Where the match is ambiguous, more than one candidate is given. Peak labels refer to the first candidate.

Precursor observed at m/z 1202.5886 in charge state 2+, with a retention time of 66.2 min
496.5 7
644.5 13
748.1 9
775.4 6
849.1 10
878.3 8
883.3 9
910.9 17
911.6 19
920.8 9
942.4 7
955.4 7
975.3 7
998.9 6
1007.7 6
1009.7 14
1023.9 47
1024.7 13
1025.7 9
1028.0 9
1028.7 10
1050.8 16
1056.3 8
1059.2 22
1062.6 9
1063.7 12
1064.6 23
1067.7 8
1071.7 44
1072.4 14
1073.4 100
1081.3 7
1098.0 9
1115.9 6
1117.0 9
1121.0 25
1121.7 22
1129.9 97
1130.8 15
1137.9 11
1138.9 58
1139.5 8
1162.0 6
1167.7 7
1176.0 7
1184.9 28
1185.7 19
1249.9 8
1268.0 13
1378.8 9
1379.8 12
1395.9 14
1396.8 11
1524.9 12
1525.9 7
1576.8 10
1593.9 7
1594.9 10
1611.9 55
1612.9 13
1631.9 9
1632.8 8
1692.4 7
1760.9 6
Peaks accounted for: y5 (644.5), y7 +HE (910.9), y9 +IN (1137.9), y11 +EE (1395.9), y12 +E (1524.9), y13 +S (1611.9), y18++ (1071.7), b9 (1009.7), b10 +E (1138.9), b14 (1631.9), b15 +E (1760.9), b17++ +RE (1023.9), b18++ +V (1073.4), b19++ +L (1129.9), y8-NH3 (1007.7), y13-H2O (1593.9), y13-NH3 (1594.9), b7-H2O (775.4), y11 M+1 (1396.8), y12 M+1 (1525.9), y13 M+1 (1612.9), b14 M+1 (1632.8)
Rank 1: YVSSEQVSEEEINHEREVLK, probability 99%
Modifications: none
Calculated mass: 2403.1554 Da
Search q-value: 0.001
Protein: Elongation factor Ts (tsf, A6QGF7)
Neutral mass: 2403.163 Da
Stretches of unproven order: Y1-V2, S3-V7, I12-N13, R16-E17

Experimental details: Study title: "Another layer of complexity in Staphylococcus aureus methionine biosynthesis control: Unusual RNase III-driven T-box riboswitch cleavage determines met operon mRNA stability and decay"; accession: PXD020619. Species of origin: Staphylococcus aureus subsp. aureus str. Newman. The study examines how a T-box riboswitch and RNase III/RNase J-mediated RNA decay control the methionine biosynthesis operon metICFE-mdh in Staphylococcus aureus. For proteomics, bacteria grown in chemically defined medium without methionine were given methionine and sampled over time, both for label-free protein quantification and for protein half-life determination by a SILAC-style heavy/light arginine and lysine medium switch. The protein sample was treated with trypsin for digestion. The fragments were produced by CID. Fragments were measured at unit resolution, so match them within 0.5 m/z.